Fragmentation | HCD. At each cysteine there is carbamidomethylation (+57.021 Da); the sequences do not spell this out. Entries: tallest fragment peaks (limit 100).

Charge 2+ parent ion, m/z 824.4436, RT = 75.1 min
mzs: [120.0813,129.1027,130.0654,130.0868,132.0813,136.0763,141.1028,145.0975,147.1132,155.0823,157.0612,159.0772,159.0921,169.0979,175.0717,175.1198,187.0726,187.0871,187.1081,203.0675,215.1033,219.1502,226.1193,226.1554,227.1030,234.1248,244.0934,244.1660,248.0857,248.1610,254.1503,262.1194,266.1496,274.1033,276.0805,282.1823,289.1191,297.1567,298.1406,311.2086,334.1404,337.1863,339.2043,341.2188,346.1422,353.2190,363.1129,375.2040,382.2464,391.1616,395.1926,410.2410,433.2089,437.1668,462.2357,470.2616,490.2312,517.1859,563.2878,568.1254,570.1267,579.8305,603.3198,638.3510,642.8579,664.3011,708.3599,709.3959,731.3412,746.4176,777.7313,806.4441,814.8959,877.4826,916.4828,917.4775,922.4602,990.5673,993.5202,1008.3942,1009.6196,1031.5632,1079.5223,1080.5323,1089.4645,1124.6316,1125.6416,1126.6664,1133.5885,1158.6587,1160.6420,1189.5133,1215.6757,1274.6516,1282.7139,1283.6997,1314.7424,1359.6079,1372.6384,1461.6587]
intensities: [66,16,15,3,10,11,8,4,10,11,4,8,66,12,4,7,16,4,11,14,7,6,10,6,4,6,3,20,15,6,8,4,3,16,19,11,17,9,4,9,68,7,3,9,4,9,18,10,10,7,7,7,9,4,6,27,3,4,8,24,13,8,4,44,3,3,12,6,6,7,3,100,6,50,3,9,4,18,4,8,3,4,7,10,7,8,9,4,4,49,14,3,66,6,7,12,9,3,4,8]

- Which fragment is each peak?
  147.1132 -> y1 +K, 244.1660 -> y2 +P, 470.2616 -> y4 +PE, 638.3510 -> y6 +PA, 709.3959 -> y7 +A, 806.4441 -> y8 +P, 877.4826 -> y9 +A, 990.5673 -> y10 +L, 1158.6587 -> y12 +PA, 579.8305 -> y12++, 1215.6757 -> y13 +G, 1314.7424 -> y14 +V, 187.0726 -> b2 +DA, 334.1404 -> b3 +F, 433.2089 -> b4 +V, 490.2312 -> b5 +G, 129.1027 -> y1-H2O, 130.0868 -> y1-NH3, 226.1554 -> y2-H2O, 159.0772 -> a2, 462.2357 -> a5, 141.1028 -> internal PA-CO, 155.0823 -> internal GP, 169.0979 -> internal PA, 226.1193 -> internal GPA, 227.1030 -> internal PE, 254.1503 -> internal VGP, 266.1496 -> internal PAP, 282.1823 -> internal PAL, 298.1406 -> internal APE, 337.1863 -> internal APAP, 339.2043 -> internal GPAL, 353.2190 -> internal PALA, 375.2040 -> internal AFVG, 395.1926 -> internal PAPE, 563.2878 -> internal PAPAPE, 120.0813 -> immonium F

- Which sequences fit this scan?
  DAFVGPALAPAPAPEPK
Confidence: 0.99

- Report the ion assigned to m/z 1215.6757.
  Identity of m/z 1215.6757: y13 - the last 13 residues (GPALAPAPAPEPK), charge 1+.

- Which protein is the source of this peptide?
  Krueppel-like factor 1 (KLF1, Q13351), residues 146 to 162.